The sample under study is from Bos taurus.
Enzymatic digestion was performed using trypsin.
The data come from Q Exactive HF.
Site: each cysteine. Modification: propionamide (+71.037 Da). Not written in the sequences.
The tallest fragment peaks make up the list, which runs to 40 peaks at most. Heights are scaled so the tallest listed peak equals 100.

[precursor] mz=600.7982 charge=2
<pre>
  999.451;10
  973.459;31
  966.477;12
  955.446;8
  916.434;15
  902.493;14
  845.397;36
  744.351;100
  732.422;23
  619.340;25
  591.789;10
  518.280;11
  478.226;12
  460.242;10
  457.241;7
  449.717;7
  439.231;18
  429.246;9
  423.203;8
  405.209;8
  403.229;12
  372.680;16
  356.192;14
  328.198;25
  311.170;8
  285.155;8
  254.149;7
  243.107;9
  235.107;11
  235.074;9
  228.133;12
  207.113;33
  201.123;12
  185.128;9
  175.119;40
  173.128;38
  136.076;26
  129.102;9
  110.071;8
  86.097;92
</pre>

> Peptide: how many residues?
Residue count: 12.

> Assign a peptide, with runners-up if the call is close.
GGLGATPEDLDR (near certain, 99%)

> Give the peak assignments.
86.097 = imm(L/I) | 175.119 = y1 | 228.133 = b3 | 285.155 = b4 | 328.198 = a5 | 356.192 = b5 | 372.680 = y6^2+ | 403.229 = y3 | 423.203 = y7^2+ | 429.246 = a6 | 439.231 = b6-H2O | 449.717 = y8-H2O^2+ | 457.241 = b6 | 478.226 = y9-H2O^2+ | 591.789 = prec-H2O^2+ | 744.351 = y6 | 845.397 = y7 | 916.434 = y8 | 955.446 = y9-H2O | 973.459 = y9

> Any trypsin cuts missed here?
No site was missed.

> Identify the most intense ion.
The m/z 744.351 peak is y6, meaning the last 6 residues (PEDLDR), charge 1+.